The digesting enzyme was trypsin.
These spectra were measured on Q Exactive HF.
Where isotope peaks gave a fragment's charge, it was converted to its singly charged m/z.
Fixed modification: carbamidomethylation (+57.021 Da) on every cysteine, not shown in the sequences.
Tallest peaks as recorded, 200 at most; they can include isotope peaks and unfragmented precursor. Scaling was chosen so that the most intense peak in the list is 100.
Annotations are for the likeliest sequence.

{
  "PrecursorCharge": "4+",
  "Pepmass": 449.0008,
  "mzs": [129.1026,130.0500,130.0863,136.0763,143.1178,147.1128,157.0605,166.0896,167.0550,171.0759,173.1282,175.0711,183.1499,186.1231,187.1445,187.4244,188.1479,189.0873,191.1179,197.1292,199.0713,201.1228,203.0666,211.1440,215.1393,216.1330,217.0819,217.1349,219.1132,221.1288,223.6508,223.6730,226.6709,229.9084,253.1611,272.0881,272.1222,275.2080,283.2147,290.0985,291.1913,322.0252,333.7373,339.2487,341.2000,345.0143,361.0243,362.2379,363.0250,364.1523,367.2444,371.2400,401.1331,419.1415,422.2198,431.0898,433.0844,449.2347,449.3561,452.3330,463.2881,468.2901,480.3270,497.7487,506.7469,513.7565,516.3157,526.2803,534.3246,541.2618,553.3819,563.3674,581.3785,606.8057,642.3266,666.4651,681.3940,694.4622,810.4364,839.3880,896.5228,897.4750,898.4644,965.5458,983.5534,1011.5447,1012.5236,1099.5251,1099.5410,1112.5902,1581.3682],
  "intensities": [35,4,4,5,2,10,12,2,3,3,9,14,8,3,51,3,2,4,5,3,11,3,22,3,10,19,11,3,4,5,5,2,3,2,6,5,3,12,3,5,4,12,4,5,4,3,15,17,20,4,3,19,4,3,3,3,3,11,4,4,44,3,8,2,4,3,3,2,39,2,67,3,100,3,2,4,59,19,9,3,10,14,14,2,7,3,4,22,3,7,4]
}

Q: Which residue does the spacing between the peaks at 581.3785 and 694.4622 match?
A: A residue mass of 113.0841, that of leucine or isoleucine (L/I), matches the observed gap of 113.0837.

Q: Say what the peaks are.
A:
y1 147.1128
y2 275.2080
y3 362.2379
y4 463.2881
y5 534.3246
y6 681.3940
y6++ 341.2000
y7 810.4364
y8 897.4750
y9++ 506.7469
y10 1099.5251
y11++ 606.8057
b2 215.1393
b3 371.2400
b3++ 186.1231
b4 468.2901
b5 581.3785
b5++ 291.1913
b6 694.4622
b8 896.5228
b9 983.5534
b10 1112.5902
y1-H2O 129.1026
y1-NH3 130.0863
y5-H2O 516.3157
y9-H2O++ 497.7487
y10-H2O++ 541.2618
b2-H2O 197.1292
b5-H2O 563.3674
b9-H2O 965.5458
a2 187.1445
a5 553.3819
a6 666.4651
int TS-H2O 171.0759
int LS-CO 173.1282
int SD-CO 175.0711
int PL-CO 183.1499
int TS 189.0873
int FA-CO 191.1179
int SE-H2O 199.0713
int LS 201.1228
int SD 203.0666
int PL 211.1440
int SK 216.1330
int SE 217.0819
int FA 219.1132
int SDS-H2O 272.0881
int SDS 290.0985
int SEF 364.1523
int LRP 367.2444
int SDSE 419.1415
int LRPL 480.3270
a2 iso1 188.1479
int SK iso1 217.1349

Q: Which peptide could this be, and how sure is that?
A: TLRPLLSDSEFATSKK
How sure: 99%

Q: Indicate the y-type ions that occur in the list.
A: y1, y2, y3, y4, y5, y6, y7, y8, y9, y10 and y11.

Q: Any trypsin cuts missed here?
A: Missed cleavage count: 1; located after K15.

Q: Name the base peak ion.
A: The ion b5 accounts for m/z 581.3785: the first 5 residues (TLRPL), charge 1+.

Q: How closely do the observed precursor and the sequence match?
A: The computed m/z is 449.0005; the error is therefore +0.6 ppm.